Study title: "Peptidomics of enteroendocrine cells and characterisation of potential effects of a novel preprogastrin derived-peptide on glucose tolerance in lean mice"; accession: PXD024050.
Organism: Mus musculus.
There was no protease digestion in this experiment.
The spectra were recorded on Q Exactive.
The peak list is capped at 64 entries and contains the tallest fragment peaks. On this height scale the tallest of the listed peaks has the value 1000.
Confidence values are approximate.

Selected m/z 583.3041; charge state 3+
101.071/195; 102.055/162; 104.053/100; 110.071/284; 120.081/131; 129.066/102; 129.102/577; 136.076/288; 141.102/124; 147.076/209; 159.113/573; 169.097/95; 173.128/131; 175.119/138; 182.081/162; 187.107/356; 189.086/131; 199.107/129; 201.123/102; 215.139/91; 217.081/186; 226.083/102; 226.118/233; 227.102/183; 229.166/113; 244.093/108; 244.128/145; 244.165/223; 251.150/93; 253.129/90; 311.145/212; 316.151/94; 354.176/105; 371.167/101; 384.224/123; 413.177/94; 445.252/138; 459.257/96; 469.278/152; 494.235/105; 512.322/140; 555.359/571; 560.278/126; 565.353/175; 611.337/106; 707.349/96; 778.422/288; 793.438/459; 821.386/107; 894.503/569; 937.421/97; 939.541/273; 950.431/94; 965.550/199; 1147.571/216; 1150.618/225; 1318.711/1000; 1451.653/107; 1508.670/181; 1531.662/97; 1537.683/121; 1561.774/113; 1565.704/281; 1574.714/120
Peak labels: 244.165 = y2 | 469.278 = y4 | 894.503 = y8 | 965.550 = y9 | 1150.618 = y11 | 611.337 = y12++ | 1318.711 = y13 | 1561.774 = y15 | 187.107 = b2 | 316.151 = b3 | 129.102 = y1-H2O | 169.097 = b2-H2O | 159.113 = a2 | 226.118 = int. PAG | 354.176 = int. PAGQ | 101.071 = imm(Q) | 102.055 = imm(E)
Putative peptide: SVENPAGQAPEAKPQPK (confidence 99%)
Mods: none; Chemical formula: C75H122N22O26; Monoisotopic mass: 1746.8901 Da; Explained intensity: 40%; Bonds covered: 9 of 16; Source protein: RIKEN cDNA 2900026A02 gene (2900026A02Rik, A0A1B0GR85); Residues: 227-243; Protein's organism: Mus musculus; Order not shown by the fragments: S1-V2, G7-Q8, P10-K13, P14-Q15, P16-K17